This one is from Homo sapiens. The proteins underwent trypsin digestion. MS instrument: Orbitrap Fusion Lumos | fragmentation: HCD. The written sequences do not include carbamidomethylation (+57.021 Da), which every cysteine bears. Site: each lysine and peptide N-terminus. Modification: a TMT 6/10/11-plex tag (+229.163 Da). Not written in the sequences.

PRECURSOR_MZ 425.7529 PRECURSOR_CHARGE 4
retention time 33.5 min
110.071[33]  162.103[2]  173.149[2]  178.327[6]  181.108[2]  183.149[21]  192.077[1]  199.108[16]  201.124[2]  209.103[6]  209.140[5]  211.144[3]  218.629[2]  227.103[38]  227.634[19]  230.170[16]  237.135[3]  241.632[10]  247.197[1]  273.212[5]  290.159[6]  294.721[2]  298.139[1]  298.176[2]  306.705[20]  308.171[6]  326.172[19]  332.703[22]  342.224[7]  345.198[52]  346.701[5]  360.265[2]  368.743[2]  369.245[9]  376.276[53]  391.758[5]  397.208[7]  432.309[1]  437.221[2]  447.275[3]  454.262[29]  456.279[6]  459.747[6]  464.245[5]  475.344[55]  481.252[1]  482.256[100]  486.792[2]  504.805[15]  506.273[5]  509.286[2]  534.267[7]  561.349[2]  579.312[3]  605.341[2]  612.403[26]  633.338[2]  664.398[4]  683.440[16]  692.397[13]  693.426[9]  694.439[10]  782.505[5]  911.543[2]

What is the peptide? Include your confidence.
DHPLPEVAHVK
Assignment confidence: 0.99

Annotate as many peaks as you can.
b2 482.256; y2 475.344; y1 376.276; b1 345.198; int(PE) 227.103; imm(H) 110.071; a2 454.262; y3 612.403; int(PL-CO) 183.149; y3²⁺ 306.705; int(PEV) 326.172; int(PE-CO) 199.108; cleaved tag 230.170; y4 683.440; y7²⁺ 504.805; b4 692.397; b2²⁺ 241.632; int(PEVA) 397.208; int(PEVAH) 534.267; y4²⁺ 342.224; int(AH) 209.103; b3²⁺ 290.159; int(VAH) 308.171; b6²⁺ 459.747; y6²⁺ 456.279; b4²⁺ 346.701; b2-H2O 464.245; y5 782.505; y5²⁺ 391.758; int(HV-CO) 209.140; a4 664.398; int(HV) 237.135; b3 579.312; int(PL) 211.144; y6-H2O²⁺ 447.275; int(AH-CO) 181.108; y6 911.543; int(PEVAHV) 633.338; y8²⁺ 561.349; b7²⁺ 509.286

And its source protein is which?
Cytochrome c oxidase subunit 4 isoform 1, mitochondrial (COX4I1, P13073), residues 43 to 53.